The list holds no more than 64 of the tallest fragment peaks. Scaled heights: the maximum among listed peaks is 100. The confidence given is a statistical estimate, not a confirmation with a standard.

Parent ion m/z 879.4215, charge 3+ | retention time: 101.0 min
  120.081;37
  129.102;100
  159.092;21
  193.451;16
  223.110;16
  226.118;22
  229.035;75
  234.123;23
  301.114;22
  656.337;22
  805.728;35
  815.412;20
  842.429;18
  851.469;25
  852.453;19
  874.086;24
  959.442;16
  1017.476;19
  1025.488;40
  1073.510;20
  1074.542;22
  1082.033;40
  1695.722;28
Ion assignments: {"immonium F": 120.081, "immonium W": 159.092, "y2+": 223.110, "b2-NH3+": 226.118, "int(NDA)": 301.114, "b6+": 656.337, "b7+": 842.429, "y17-H2O++": 1017.476, "b17++": 1025.488, "b18-NH3++": 1073.510, "b18++": 1082.033}
Peptide matches:
1) KNINDAWVC[Carbamidomethyl]TNDMFRLALHNFG [0.60]
2) none of these [0.40]
Observed mass: 2635.243 Da

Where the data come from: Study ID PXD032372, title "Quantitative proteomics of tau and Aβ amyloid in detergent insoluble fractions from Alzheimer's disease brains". Source species: Homo sapiens. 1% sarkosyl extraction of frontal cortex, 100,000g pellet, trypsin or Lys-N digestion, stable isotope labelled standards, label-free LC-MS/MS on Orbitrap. Sample details: material: frontal cortex; clinical group: Alzheimer's disease. The peptides come from proteins digested with Lys-N. Recorded with HCD fragmentation (instrument: Orbitrap Eclipse).